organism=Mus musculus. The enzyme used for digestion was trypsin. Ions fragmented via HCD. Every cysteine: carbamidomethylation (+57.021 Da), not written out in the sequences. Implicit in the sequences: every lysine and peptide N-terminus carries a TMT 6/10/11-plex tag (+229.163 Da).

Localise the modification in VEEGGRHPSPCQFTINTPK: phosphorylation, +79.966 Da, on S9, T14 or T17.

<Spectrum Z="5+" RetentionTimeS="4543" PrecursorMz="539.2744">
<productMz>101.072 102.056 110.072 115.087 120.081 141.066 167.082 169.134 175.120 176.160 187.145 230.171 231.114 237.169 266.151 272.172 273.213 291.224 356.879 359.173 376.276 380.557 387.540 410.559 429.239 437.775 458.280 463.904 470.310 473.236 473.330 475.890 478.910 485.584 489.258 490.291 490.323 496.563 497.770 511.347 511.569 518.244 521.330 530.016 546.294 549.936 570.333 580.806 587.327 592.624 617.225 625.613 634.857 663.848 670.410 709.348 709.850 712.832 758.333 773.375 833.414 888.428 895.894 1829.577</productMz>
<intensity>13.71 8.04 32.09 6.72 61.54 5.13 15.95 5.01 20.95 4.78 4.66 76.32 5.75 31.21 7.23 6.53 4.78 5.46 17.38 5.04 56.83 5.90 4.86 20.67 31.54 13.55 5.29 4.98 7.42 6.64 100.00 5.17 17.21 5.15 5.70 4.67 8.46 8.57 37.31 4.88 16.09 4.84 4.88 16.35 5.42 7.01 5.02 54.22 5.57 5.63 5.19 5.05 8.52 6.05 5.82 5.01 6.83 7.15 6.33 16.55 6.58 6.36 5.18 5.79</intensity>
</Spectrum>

What is seen for b11^2+ at 758.333 and b13^2+ at 895.894 fits S9 and does not fit T14. A fit to b11^2+ at 758.333 and b13^2+ at 895.894 is obtained with S9 and not with T17. The location is S9: VEEGGRHPS(+79.97)PCQFTINTPK.

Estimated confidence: very high
Assigned peaks:
Q immonium 101.072
E immonium 102.056
H immonium 110.072
F immonium 120.081
intact tag 230.171
y2^2+ 237.169
y1 376.276
b6^2+ 429.239
b2 458.280
y2 473.330
b7-NH3^2+ 489.258
b7^2+ 497.770
b8^2+ 546.294
b9-H3PO4^2+ 580.806
b3 587.327
y4-H2O 670.410
b11-H3PO4^2+ 709.348
b11-H3PO4^2+ iso1 709.850
b11^2+ 758.333
b12-H3PO4^2+ 773.375
b13^2+ 895.894